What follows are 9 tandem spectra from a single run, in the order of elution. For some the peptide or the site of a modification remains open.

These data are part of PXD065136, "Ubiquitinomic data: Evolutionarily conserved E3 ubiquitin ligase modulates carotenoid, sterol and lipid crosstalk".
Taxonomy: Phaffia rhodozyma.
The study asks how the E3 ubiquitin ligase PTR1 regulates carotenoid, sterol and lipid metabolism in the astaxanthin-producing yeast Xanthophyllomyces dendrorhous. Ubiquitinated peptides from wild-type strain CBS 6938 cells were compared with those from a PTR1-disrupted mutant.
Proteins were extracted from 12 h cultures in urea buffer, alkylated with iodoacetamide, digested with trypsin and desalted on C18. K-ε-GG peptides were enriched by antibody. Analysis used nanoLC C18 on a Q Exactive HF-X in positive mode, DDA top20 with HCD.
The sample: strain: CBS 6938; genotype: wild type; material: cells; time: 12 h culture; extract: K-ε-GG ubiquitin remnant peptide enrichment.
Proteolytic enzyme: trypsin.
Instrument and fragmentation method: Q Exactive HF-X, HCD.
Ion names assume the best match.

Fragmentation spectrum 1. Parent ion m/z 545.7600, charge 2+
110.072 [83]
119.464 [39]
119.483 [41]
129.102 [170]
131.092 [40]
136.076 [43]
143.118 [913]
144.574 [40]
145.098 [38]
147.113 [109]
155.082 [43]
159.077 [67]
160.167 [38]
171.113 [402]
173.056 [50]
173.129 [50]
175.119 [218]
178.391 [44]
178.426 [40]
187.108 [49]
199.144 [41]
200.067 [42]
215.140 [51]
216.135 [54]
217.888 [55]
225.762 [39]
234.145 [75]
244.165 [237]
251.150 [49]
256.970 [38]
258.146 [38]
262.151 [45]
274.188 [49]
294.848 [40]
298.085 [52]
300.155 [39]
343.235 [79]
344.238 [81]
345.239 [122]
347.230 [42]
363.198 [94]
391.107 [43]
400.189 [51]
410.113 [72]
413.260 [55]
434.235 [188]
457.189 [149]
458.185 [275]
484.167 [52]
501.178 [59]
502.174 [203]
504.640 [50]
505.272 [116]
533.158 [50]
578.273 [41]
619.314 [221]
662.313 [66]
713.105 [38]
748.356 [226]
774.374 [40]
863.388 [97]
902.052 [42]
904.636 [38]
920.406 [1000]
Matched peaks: y1 +R = 175.119 | y2 +S = 262.151 | y3 +T = 363.198 | y4 +A = 434.235 | y5 +A = 505.272 | y6 +N = 619.314 | y7 +E = 748.356 | y8 +D = 863.388 | y9 +G = 920.406 | b2 +AV = 171.113 | a2 = 143.118 | int(GD) = 173.056
Sequence: AVGDENAATSR
Estimated confidence: very strong, 99%
Formula: C42H71N15O19; Mass error: +0.3 ppm; From protein: Inosine-5'-monophosphate dehydrogenase (A0A0F7SXB9); Species: Phaffia rhodozyma

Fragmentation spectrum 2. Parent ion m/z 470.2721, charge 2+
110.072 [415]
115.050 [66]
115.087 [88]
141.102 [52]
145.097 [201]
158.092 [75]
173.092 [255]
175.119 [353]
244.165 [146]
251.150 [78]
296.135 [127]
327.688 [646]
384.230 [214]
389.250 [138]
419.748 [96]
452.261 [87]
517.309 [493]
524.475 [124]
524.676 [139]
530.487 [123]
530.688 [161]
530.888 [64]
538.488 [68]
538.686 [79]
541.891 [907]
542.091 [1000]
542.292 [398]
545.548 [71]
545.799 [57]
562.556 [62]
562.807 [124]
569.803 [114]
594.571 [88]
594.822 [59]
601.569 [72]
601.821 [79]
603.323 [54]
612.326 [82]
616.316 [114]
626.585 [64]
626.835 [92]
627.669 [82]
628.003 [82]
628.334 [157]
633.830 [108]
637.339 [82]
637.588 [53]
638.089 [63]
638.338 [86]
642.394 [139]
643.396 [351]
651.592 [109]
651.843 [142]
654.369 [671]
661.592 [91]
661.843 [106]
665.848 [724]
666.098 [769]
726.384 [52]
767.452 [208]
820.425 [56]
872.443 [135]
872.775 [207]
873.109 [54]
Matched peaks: y1 +R = 175.119 | y3 +TI = 389.250 | y4 +Q = 517.309 | y5 +H = 654.369 | y5^2+ = 327.688 | y6 +I = 767.452 | y6^2+ = 384.230 | y7^2+ +A = 419.748 | b2 +TA = 173.092 | y1-NH3 = 158.092 | y5-NH3 = 637.339 | a2 = 145.097 | Imm-H = 110.072
Sequence: TAIHQTIR
Estimated confidence: very strong, 99%
Formula: C40H70N14O12; Mass error: -0.1 ppm; From protein: Uncharacterized conserved protein (A0A0F7STM5); Species: Phaffia rhodozyma

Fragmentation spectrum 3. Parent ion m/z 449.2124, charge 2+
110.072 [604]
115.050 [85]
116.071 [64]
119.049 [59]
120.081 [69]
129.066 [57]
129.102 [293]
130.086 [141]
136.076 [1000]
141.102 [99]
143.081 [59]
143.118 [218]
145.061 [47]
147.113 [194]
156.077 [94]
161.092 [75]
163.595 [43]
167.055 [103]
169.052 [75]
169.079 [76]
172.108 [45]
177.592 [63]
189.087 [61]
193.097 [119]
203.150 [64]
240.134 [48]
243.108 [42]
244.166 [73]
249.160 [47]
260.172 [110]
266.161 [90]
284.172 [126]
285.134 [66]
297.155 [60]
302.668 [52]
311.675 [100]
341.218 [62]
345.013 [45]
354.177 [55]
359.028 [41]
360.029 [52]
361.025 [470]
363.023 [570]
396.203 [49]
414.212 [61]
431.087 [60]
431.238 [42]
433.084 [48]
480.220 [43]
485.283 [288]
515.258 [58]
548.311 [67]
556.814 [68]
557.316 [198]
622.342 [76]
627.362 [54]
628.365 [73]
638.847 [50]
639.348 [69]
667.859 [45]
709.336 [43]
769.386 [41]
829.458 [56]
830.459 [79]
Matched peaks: y1 +K = 147.113 | y6 = 709.336 | b2 +ST = 189.087 | y1-H2O = 129.102 | y1-NH3 = 130.086 | a2 = 161.092
Sequence: STC[Carbamidomethyl]IMTGK
Estimated confidence: moderate, 75%

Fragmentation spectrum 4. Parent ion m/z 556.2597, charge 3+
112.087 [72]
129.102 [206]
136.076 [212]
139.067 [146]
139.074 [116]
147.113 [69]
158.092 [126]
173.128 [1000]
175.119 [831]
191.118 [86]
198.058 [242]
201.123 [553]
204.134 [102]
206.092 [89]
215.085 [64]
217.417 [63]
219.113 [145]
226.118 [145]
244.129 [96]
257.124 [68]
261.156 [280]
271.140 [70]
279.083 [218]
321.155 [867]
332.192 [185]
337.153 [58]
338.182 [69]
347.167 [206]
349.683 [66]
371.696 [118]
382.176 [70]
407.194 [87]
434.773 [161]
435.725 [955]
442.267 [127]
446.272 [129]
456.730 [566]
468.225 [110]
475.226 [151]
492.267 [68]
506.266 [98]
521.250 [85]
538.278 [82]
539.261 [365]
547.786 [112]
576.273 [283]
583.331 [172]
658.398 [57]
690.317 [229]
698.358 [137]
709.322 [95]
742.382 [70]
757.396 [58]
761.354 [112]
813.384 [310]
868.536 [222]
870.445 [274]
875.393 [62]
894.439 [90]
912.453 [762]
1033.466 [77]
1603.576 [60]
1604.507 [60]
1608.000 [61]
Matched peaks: y1 +R = 175.119 | y3 +GD = 347.167 | y4 +Q = 475.226 | y5 +T = 576.273 | y6 +N = 690.317 | y7 +A = 761.354 | y8 +N = 875.393 | y10 +SA = 1033.466 | b2 +MM[Oxidation] = 279.083 | y1-NH3 = 158.092 | b2-CH4SO = 215.085 | Imm-R-NH3 = 112.087
Sequence: MM[Oxidation]IK[GG]SANANTQGDR
Estimated confidence: weak, 55%
Alternatives: M[Oxidation]MIK[GG]SANANTQGDR (weak, 45%)
The site of the modification is ambiguous.
From protein: SNARE protein Syntaxin 1 and related proteins (A0A0F7SM34); Species: Phaffia rhodozyma

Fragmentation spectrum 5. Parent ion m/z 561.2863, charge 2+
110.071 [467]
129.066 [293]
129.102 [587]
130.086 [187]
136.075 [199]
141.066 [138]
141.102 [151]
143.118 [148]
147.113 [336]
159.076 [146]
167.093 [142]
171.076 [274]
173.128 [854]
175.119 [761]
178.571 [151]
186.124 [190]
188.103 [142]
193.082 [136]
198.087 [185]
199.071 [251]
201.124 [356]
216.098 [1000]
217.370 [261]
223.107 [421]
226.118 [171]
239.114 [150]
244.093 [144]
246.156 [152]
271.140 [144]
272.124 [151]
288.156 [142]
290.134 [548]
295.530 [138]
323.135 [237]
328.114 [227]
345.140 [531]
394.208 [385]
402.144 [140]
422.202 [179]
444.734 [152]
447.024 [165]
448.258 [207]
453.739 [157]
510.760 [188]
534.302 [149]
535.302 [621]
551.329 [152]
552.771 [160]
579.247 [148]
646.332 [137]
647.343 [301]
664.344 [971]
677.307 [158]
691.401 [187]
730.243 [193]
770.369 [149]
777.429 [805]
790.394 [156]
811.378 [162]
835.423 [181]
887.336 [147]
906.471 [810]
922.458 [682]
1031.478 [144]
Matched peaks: y1 +R = 175.119 | y4 +TMK = 535.302 | y5 +E = 664.344 | y6 +L = 777.429 | y7 +E = 906.471 | y7^2+ = 453.739 | y8^2+ +N = 510.760 | b2 +TN = 216.098 | b3 +E = 345.140 | y5-H2O = 646.332 | y7-H2O^2+ = 444.734 | b2-H2O = 198.087 | b2-NH3 = 199.071 | b3-NH3 = 328.114 | a2 = 188.103 | prec-NH3^2+ = 552.771
Sequence: TNELETMKR
Estimated confidence: very strong, 99%
Formula: C45H80N14O17S; Mass error: +3.0 ppm; From protein: Uncharacterized conserved protein BCN92 (A0A0F7SQQ7); Species: Phaffia rhodozyma

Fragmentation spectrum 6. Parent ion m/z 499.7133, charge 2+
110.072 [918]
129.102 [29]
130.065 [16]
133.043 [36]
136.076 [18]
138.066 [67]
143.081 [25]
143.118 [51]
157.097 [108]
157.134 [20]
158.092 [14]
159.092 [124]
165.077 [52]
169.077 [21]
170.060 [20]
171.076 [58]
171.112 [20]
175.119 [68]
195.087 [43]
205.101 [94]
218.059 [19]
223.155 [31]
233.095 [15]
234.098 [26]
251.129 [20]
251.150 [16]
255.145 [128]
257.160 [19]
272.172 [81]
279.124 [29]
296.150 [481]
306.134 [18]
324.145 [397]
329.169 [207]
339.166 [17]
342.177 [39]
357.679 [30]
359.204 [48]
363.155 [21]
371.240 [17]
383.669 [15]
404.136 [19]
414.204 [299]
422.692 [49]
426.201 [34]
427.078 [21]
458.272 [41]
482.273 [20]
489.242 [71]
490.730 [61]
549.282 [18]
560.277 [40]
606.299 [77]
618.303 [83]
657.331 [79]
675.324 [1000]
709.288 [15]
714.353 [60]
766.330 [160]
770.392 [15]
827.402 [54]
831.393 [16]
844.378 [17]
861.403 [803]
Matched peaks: y1 +R = 175.119 | y2 +P = 272.172 | y4 +YN = 549.282 | y5 +G = 606.299 | y6 +C[Carbamidomethyl] = 766.330 | y6^2+ = 383.669 | b2 +TM = 233.095 | y1-NH3 = 158.092 | y2-NH3 = 255.145 | a2 = 205.101 | Imm-C(cam) = 133.043 | Imm-Y = 136.076
Sequence: TMC[Carbamidomethyl]GYNPR
Estimated confidence: strong, 90%
Formula: C40H63N13O13S2; Mass error: +1.1 ppm; From protein: Protein kinase inhibitor (A0A0F7SX06); Species: Phaffia rhodozyma
Likely co-fragmented peptide: HWGC[Carbamidomethyl]VSPR, charge 2, m/z 499.74; its peaks: b2 = 324.145 | y3 = 359.204 | y4 = 458.272 | y5 = 618.303 | y6 = 675.324 | y7 = 861.403

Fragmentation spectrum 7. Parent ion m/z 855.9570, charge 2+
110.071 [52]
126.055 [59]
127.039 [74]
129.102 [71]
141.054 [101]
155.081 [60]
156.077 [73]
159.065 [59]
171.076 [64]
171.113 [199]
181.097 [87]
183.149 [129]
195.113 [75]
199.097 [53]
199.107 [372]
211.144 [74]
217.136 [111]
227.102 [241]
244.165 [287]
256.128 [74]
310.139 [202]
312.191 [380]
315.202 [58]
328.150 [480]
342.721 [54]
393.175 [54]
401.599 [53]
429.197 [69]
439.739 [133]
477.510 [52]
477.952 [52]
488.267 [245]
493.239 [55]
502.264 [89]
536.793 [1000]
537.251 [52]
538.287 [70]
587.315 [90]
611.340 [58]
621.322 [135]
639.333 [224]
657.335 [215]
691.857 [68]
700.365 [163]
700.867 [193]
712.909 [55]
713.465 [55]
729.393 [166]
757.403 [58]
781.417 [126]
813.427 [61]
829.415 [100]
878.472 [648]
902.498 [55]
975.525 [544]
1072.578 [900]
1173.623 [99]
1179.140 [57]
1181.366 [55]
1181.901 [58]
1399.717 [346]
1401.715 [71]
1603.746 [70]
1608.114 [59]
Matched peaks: y2 +PK = 244.165 | y3 +A = 315.202 | y6 +SAN = 587.315 | y8 +PP = 781.417 | y9 +P = 878.472 | y9^2+ = 439.739 | y10 +P = 975.525 | y10^2+ = 488.267 | y11 +P = 1072.578 | y11^2+ = 536.793 | y12 +T = 1173.623 | y14 +PE = 1399.717 | y14^2+ = 700.365 | b2 +TP = 199.107 | b3 +I = 312.191 | b5 +PE = 538.287 | b6 +T = 639.333 | y1-H2O = 129.102 | y14-NH3^2+ = 691.857 | b2-H2O = 181.097 | b6-H2O = 621.322 | a2 = 171.113 | a6 = 611.340 | int(PI-CO) = 183.149 | int(PP) = 195.113 | int(PI) = 211.144 | int(PE) = 227.102 | int(PSA) = 256.128 | int(PET-H2O) = 310.139 | int(PET) = 328.150 | y14^2+ isotope = 700.867
Sequence: TPIPETPPPPPSANAPK
Estimated confidence: very strong, 99%
Formula: C78H123N19O24; Mass error: +0.4 ppm; From protein: UBX (A0A0F7SPG6); Species: Phaffia rhodozyma

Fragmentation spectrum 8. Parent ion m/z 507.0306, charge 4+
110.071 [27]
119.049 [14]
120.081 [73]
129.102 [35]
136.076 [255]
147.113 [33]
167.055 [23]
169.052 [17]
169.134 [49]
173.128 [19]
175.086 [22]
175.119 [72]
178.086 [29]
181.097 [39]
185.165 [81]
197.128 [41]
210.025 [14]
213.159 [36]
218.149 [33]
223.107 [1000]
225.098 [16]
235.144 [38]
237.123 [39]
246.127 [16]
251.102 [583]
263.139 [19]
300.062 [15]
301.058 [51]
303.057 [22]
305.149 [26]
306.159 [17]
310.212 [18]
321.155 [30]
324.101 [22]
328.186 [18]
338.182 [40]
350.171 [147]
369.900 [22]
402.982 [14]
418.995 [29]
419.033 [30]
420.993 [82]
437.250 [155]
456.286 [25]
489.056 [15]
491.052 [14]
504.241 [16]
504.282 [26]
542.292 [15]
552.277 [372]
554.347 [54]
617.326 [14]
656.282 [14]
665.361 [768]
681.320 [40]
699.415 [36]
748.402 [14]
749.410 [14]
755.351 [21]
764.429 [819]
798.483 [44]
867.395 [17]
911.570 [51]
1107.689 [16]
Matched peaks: y1 +K = 147.113 | y2 +A = 218.149 | y6 = 699.415 | y7 +V = 798.483 | y8 +I = 911.570 | y8^2+ = 456.286 | y10 +PV = 1107.689 | y10^2+ = 554.347 | y10^3+ = 369.900 | b2 +YC[Carbamidomethyl] = 324.101 | y1-H2O = 129.102 | Imm-H = 110.071 | Imm-Y = 136.076
Sequence: YC[Carbamidomethyl]ISHSAVPVIVVRPEAK
Estimated confidence: strong, 90%
Formula: C91H149N25O25S; Mass error: +2.8 ppm; From protein: UspA (A0A0F7SSK8); Species: Phaffia rhodozyma
Likely co-fragmented peptide: SYVLDVYR, charge 2, m/z 507.77; its peaks: y1 = 175.119 | b2 = 251.102 | y2 = 338.182 | b3 = 350.171 | y3 = 437.250 | y4 = 552.277 | y5 = 665.361 | y6 = 764.429

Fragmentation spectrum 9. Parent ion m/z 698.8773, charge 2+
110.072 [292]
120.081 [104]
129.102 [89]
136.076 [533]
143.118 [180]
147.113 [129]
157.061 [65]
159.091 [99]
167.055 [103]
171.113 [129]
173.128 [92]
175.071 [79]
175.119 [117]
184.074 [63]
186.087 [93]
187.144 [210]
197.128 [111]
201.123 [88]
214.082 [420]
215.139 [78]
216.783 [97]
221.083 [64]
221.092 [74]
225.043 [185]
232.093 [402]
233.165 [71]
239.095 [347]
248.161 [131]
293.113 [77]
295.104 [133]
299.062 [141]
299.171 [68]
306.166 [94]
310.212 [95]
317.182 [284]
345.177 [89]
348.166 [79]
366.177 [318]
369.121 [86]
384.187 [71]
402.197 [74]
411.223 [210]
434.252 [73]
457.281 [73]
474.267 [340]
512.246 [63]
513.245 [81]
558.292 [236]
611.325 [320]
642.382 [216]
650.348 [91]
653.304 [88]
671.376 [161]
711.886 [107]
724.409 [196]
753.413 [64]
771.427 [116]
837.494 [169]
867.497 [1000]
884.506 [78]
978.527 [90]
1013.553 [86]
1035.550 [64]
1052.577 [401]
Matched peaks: y1 +K = 147.113 | y2 +T = 248.161 | y3 +Y = 411.223 | y4 +F = 558.292 | y5 +L = 671.376 | y7 +PV = 867.497 | y7^2+ = 434.252 | y9 +GQ = 1052.577 | b2 +SS = 175.071 | b3 +G = 232.093 | b4 +L = 345.177 | b5 +G = 402.197 | y1-H2O = 129.102 | y6-NH3 = 753.413 | y8-NH3 = 978.527 | y9-NH3 = 1035.550 | b2-H2O = 157.061 | b3-H2O = 214.082 | b5-H2O = 384.187 | b6-H2O = 512.246 | a4 = 317.182 | int(GL-CO) = 143.118 | int(GL) = 171.113 | int(GQ) = 186.087 | int(PV) = 197.128 | int(LGQ) = 299.171 | int(PVL) = 310.212 | int(PVLF) = 457.281 | Imm-F = 120.081 | Imm-Y = 136.076
Sequence: SSGLGQPVLFYTK
Estimated confidence: very strong, 99%
Formula: C65H101N15O19; Mass error: +0.2 ppm; From protein: Uncharacterized conserved protein (A0A0F7SJP6); Species: Phaffia rhodozyma
Likely co-fragmented peptide: DLHFSAPSSSNLLIHPTTR, charge 3, m/z 698.37; its peaks: y1 = 175.119 | b3 = 366.177 | y4 = 474.267 | b4 = 513.245 | y5 = 611.325 | y6 = 724.409 | y7 = 837.494